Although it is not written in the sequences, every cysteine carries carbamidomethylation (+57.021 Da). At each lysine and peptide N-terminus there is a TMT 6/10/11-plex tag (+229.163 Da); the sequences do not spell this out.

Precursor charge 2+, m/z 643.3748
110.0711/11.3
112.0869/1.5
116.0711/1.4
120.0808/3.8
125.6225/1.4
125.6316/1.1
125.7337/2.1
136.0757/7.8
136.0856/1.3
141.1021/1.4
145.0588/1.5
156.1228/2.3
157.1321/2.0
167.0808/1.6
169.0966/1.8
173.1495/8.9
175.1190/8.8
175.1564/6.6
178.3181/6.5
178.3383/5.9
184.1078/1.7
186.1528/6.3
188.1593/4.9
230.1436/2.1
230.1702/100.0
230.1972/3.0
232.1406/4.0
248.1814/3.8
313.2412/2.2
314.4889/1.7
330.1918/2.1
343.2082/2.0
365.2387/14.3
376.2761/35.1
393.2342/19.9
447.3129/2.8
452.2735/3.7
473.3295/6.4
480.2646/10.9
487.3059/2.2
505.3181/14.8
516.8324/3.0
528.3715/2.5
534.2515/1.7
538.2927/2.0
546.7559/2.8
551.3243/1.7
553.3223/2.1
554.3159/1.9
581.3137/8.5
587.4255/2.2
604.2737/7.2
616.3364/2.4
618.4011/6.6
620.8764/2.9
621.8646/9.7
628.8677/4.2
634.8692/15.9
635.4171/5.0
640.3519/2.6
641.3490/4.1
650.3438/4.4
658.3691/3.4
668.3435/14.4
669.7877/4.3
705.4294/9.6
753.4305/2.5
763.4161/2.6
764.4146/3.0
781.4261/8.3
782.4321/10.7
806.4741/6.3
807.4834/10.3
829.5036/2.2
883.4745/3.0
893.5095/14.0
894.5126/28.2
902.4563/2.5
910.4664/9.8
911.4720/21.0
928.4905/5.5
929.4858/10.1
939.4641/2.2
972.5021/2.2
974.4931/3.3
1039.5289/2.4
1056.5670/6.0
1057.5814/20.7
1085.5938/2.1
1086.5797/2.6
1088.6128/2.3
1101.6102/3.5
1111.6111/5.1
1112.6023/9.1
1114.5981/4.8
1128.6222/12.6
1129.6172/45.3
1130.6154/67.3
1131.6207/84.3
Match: YSTSLEK
Certainty: firm
Modifications: only the fixed ones
Formula: C52[13C]8H98N10[15N]2O18
Theoretical neutral mass: 1284.7331 Da
Precursor mass error: +1.5 ppm
Explained intensity: 37%
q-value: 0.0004
Protein: Spliceosome associated factor 3, U4/U6 recycling protein (SART3, Q15020)
Taxon: Homo sapiens
Neutral mass: 1284.735 Da
Order not shown by the fragments: none
Assignments: {"immonium Y": 136.0757, "intact tag": 230.1702, "a1": 365.2387, "y1": 376.2761, "b1": 393.2342, "a2": 452.2735, "b2": 480.2646, "y2-H2O": 487.3059, "y2": 505.3181, "a3": 553.3223, "b3": 581.3137, "y3": 618.4011, "precursor-NH3^2+": 634.8692, "a4": 640.3519, "b4-H2O": 650.3438, "b4": 668.3435, "y4": 705.4294, "a5": 753.4305, "b5-H2O": 763.4161, "b5": 781.4261, "y5": 806.4741, "y6": 893.5095, "b6": 910.4664}

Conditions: Species: Homo sapiens. The sample: material: cultured cells. The digesting enzyme was trypsin. The peptide ions were fragmented by HCD; the mass spectrometer was Orbitrap Fusion Lumos.